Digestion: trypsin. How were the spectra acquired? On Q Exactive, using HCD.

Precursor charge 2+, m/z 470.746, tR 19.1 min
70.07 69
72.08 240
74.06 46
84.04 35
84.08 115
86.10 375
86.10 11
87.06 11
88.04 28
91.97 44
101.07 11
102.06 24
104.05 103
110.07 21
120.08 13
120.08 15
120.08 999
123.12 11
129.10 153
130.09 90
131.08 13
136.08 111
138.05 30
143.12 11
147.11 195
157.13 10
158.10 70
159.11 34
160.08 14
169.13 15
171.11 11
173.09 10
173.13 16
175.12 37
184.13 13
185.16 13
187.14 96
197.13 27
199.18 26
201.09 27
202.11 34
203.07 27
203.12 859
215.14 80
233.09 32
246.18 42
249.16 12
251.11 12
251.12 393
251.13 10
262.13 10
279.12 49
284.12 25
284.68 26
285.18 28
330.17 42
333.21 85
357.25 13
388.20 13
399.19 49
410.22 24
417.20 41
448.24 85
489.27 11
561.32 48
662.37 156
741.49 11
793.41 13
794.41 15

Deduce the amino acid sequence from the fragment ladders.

Converting the precursor at m/z 470.746 (2+) to neutral mass gives 939.477 Da.

Beginning at water plus a proton (19.018), read the y ions from the C-terminus:
y1 147.11: +128.09 = K
y2 246.18: +99.07 = V
y3 333.21: +87.03 = S
y4 448.24: +115.03 = D
y5 561.32: +113.08 = L/I
y6 662.37: +101.05 = T
y7 793.41: +131.04 = M
From the last y ion up to MH+: 147.07 = F

The peptide FMTIDSVK is the match, with a theoretical mass of 939.474 Da. These steps cannot tell L from I.

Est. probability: 99%
Marked peaks: {"y1+": 147.11, "y2+": 246.18, "y3+": 333.21, "y4+": 448.24, "y5+": 561.32, "y6+": 662.37, "y7+": 793.41, "b2+": 279.12, "y1-H2O+": 129.10, "y1-NH3+": 130.09, "y7-H2O++": 388.20, "a2+": 251.12, "internal TI-CO": 187.14, "internal TI-H2O": 197.13, "internal DS": 203.07, "internal TI": 215.14, "internal MT": 233.09, "internal TID": 330.17, "internal TIDS": 417.20, "imm V": 72.08, "imm T": 74.06, "imm K-NH3": 84.08, "imm L/I": 86.10, "imm D": 88.04, "imm M": 104.05, "imm F": 120.08}